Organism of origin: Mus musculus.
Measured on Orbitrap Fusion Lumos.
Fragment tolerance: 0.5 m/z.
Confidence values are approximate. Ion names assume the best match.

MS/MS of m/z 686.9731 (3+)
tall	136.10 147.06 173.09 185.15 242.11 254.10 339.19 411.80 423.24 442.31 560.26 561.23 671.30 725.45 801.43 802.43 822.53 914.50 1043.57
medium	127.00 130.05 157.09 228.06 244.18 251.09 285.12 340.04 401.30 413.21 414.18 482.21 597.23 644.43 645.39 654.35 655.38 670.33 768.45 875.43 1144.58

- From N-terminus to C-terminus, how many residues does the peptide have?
  Residues: 17.

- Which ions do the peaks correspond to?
  147.06 -> y1 +K, 423.24 -> y3 +FE, 560.26 -> y4 +H, 801.43 -> y6 +LQ, 401.30 -> y6 2+, 914.50 -> y7 +L, 1043.57 -> y8 +E, 1144.58 -> y9 +T, 768.45 -> y12 2+ +IDY, 173.09 -> b2 +GD, 130.05 -> y1-NH3, 242.11 -> b3-H3PO4, 339.19 -> b4-H3PO4, 136.10 -> imm. Y, 561.23 -> y4 isotope, 802.43 -> y6 isotope

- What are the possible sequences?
  #1 GDS[Phospho]PSIDYTELLQHFEK (prob. 99%)

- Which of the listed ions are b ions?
  b2.

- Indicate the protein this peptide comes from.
  Protein VAC14 homolog (Vac14, Q80WQ2), residues 741 to 757.